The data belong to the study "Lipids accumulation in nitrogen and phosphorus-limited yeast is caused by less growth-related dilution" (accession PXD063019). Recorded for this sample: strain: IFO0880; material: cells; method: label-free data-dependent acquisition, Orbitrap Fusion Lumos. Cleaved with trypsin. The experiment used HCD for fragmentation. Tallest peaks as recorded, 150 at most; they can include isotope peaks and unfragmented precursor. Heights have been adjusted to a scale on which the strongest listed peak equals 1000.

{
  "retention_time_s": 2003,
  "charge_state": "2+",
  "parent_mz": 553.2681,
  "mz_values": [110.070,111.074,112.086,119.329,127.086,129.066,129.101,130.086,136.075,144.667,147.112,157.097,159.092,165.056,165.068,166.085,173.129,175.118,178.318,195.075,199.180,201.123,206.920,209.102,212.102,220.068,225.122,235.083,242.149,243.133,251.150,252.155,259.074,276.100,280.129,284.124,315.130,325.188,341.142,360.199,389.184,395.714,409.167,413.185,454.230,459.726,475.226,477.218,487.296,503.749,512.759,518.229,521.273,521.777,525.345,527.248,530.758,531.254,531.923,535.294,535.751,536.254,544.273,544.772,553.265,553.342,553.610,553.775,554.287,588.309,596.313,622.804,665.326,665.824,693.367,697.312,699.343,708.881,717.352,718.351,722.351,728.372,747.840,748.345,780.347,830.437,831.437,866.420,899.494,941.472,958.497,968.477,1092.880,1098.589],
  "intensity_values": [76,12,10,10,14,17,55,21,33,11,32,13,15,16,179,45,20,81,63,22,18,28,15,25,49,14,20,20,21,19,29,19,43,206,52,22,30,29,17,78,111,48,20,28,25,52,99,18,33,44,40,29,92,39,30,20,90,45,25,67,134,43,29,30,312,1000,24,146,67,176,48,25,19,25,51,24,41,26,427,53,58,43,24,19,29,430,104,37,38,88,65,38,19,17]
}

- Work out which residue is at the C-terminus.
  Arginine [R].

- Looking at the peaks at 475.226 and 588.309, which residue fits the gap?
  The observed gap, 113.083, agrees with the residue mass of leucine or isoleucine (L/I), 113.084.

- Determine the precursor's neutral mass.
  1104.522 Da, from (m/z − 1.00728) × 2.

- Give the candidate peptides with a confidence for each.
  M[+15.9949]QLELDNAR (very strong, 99%)

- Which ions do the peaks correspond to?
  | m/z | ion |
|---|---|
| 175.12 | y1 |
| 360.20 | y3 |
| 475.23 | y4 |
| 588.31 | y5 |
| 717.35 | y6 |
| 830.44 | y7 |
| 958.50 | y8 |
| 276.10 | b2 |
| 389.18 | b3 |
| 518.23 | b4 |
| 699.34 | y6-H2O |
| 941.47 | y8-NH3 |
| 212.10 | b2-CH4SO |
| 259.07 | b2-NH3 |
| 325.19 | b3-CH4SO |
| 454.23 | b4-CH4SO |
| 521.27 | precursor-CH4SO²⁺ |
| 553.27 | precursor²⁺ |
| 225.12 | LE-H2O internal |
| 242.15 | QL internal |
| 243.13 | LE internal |
| 112.09 | immonium R-NH3 |
| 521.78 | precursor-CH4SO²⁺ M+1 |
| 718.35 | y6 M+1 |
| 831.44 | y7 M+1 |